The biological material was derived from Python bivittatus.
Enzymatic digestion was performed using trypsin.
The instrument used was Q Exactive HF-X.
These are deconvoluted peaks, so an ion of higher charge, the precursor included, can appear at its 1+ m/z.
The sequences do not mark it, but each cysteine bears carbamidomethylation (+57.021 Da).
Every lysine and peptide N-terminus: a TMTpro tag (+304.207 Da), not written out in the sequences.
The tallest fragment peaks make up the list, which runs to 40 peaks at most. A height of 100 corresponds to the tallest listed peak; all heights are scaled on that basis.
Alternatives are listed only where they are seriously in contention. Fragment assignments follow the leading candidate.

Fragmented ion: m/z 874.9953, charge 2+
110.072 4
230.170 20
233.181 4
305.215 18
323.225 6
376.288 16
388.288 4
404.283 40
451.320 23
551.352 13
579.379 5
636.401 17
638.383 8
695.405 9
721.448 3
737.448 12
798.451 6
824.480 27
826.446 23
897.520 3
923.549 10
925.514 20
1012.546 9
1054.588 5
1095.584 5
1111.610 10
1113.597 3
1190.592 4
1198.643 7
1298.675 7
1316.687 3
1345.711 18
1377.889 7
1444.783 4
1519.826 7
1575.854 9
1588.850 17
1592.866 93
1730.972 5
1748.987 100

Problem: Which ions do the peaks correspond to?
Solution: 451.320 -> y1; 579.379 -> y2; 636.401 -> y3; 737.448 -> y4; 824.480 -> y5; 923.549 -> y6; 1054.588 -> y7; 1111.610 -> y8; 1198.643 -> y9; 1345.711 -> y10; 404.283 -> b1; 551.352 -> b2; 638.383 -> b3; 695.405 -> b4; 826.446 -> b5; 925.514 -> b6; 1012.546 -> b7; 1113.597 -> b8; 1298.675 -> b10; 1095.584 -> b8-H2O; 376.288 -> a1; 798.451 -> a5; 897.520 -> a6; 1748.987 -> precursor; 305.215 -> tag ion

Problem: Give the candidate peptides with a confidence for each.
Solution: VFSGMVSTGQK
Confidence: 99%

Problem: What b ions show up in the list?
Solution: b1, b2, b3, b4, b5, b6, b7, b8 and b10.

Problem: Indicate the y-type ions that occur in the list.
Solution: y1, y2, y3, y4, y5, y6, y7, y8, y9 and y10.

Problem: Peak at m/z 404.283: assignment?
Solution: The signal at m/z 404.283 is annotated b1: the first residue (V), charge 1+.

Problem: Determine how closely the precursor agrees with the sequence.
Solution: The theoretical value, m/z 874.9967, yields a relative error of -1.6 ppm.